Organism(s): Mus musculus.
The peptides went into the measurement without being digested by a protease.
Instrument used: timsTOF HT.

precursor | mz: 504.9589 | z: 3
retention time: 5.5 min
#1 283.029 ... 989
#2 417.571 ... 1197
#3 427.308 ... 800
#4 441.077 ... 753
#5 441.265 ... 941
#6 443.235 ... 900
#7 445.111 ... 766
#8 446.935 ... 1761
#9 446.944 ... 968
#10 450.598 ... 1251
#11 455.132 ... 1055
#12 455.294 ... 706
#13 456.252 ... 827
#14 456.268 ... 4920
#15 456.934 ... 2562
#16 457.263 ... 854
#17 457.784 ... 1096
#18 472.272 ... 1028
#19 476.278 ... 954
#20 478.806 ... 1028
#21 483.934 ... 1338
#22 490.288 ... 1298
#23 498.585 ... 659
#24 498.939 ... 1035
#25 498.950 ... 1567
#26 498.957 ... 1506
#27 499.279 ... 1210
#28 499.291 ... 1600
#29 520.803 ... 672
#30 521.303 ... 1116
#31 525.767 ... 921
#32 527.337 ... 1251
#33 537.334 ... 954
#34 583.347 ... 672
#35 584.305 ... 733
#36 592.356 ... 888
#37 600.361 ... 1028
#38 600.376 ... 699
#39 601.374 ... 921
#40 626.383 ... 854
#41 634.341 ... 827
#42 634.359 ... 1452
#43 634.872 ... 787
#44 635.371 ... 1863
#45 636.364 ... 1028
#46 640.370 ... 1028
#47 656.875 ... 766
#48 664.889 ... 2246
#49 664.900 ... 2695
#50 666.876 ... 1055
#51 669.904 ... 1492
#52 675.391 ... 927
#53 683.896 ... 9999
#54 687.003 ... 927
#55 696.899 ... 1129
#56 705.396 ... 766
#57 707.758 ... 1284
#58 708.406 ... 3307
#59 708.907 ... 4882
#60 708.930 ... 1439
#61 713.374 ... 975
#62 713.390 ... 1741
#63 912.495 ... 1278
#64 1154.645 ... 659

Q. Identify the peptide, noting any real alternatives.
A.
#1 PSEKDRAKKNLVQ, 0.99

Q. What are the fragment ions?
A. 456.252 y4-NH3, 478.806 y8 2+, 498.950 prec-H2O 3+, 499.279 prec-NH3 3+, 520.803 b9 2+, 600.361 y10 2+, 601.374 y5, 634.359 b11 2+, 664.889 y11 2+, 675.391 b12-NH3 2+, 683.896 b12 2+, 708.406 y12 2+, 708.907 y12 2+ 13C, 912.495 b8, 1154.645 b10

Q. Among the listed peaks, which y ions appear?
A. y5, y8, y10, y11 and y12.